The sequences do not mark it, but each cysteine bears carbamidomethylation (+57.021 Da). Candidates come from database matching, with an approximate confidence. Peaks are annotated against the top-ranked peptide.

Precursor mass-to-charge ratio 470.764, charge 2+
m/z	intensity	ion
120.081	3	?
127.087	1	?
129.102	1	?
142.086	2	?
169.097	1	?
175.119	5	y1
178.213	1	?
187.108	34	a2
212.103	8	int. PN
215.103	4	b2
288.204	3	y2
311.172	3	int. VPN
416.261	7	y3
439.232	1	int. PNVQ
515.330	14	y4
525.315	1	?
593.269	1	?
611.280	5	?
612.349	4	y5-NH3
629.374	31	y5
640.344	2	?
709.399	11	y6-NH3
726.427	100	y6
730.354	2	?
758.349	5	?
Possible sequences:
1. DVPNVQLR (confident, 99%)
Formula: C40H69N13O13
Bonds covered: 6 of 7
Precursor neutral mass: 939.513 Da

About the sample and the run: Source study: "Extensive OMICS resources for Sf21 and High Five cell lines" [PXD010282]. Organisms in this study: Spodoptera frugiperda and Trichoplusia ni. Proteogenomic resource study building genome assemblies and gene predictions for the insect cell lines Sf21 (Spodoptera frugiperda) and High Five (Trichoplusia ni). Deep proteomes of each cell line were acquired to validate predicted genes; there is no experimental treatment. Sample conditions: strain: High Five; material: cells; extract: tryptic peptides, high pH reversed-phase prefractionated; method: MaxQuant Andromeda peak list, HCD FTMS. Proteolysis: trypsin. Note that fragments of known charge are reported as if singly charged.